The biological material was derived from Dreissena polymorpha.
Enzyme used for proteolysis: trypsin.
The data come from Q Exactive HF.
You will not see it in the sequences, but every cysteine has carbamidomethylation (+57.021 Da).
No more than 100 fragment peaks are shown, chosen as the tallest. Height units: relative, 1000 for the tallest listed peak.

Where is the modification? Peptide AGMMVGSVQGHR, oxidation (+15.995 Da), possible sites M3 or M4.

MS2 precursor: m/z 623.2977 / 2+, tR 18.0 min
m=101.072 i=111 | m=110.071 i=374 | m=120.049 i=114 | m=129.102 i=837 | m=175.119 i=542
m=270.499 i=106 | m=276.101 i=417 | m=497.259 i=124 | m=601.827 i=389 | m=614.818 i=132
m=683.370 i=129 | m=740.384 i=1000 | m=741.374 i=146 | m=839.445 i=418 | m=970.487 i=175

For b3 at 276.101 and y9 at 970.487, M3 gives a match and placement on M4 gives none. It is on M3, making the peptide AGM[Oxidation]MVGSVQGHR.

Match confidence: 0.99
Peak annotations: 175.12 [y1]; 497.26 [y4]; 740.38 [y7]; 839.45 [y8]; 970.49 [y9]; 276.10 [b3]; 101.07 [a2]; 110.07 [Imm-H]